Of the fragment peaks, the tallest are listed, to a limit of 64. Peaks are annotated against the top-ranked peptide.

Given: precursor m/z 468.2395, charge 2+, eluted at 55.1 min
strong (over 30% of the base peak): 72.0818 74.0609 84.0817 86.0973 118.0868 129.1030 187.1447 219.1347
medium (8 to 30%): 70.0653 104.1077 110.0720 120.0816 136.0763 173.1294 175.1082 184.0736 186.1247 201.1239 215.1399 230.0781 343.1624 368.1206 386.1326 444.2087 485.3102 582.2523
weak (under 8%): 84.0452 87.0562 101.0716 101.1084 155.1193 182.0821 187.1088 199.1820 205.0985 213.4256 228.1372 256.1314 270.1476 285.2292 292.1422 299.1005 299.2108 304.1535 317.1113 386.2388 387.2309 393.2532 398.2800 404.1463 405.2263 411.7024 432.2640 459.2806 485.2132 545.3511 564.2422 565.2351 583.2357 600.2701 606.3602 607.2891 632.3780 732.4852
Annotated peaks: 118.0868 y1 | 219.1347 y2 | 607.2891 y6 | 215.1399 b2 | 444.2087 b4 | 201.1239 y2-H2O | 387.2309 y4-H2O | 600.2701 b6-H2O | 74.0609 a1 | 187.1447 a2 | 187.1088 int. SV | 230.0781 int. ND | 299.1005 int. NDS-H2O | 317.1113 int. NDS | 343.1624 int. LND | 72.0818 imm. V | 86.0973 imm. L/I | 87.0562 imm. N
Likeliest peptide: TLNDSSVTV
Confidence in the match: 0.99
Other contenders: none in contention
Modified residues: none
Chemical formula: C38H66N10O17
Calculated mass: 934.4607 Da
Share of listed intensity explained: 53%

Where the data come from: The sample was obtained from Homo sapiens. Recorded for this sample: extract: MHC class I immunoprecipitated peptides. Prep note: protease digestion skipped. Mass spectrometer used: orbitrap.